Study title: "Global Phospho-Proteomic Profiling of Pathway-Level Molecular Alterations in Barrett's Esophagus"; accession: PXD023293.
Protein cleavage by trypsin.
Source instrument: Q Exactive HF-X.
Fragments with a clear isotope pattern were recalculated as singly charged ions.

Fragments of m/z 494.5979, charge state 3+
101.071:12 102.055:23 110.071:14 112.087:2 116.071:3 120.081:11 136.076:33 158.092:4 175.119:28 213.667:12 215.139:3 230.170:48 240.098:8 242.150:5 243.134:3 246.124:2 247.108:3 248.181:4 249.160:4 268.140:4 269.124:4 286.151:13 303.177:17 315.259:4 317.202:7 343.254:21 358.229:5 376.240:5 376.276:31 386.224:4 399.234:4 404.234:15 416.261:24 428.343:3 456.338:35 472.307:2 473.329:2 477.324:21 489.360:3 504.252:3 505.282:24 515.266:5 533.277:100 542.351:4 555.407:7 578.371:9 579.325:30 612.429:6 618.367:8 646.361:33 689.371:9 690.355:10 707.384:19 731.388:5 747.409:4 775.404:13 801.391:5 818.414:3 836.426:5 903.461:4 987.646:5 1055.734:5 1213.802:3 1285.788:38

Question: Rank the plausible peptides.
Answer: (tmt)-SSELEQYLQR, probability 0.99

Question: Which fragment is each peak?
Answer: 101.071 (imm(Q)), 102.055 (imm(E)), 112.087 (imm(R-NH3)), 136.076 (imm(Y)), 158.092 (y1-NH3), 175.119 (y1), 215.139 (EL-CO internal), 230.170 (tag ion), 242.150 (LQ internal), 243.134 (EL internal), 286.151 (y2-NH3), 303.177 (y2), 317.202 (b1), 376.240 (a2), 386.224 (b2-H2O), 399.234 (y3-NH3), 404.234 (b2), 416.261 (y3), 505.282 (a3), 515.266 (b3-H2O), 533.277 (b3), 579.325 (y4), 618.367 (a4), 646.361 (b4), 690.355 (y5-NH3), 707.384 (y5), 747.409 (a5), 775.404 (b5), 818.414 (y6-H2O), 836.426 (y6), 903.461 (b6)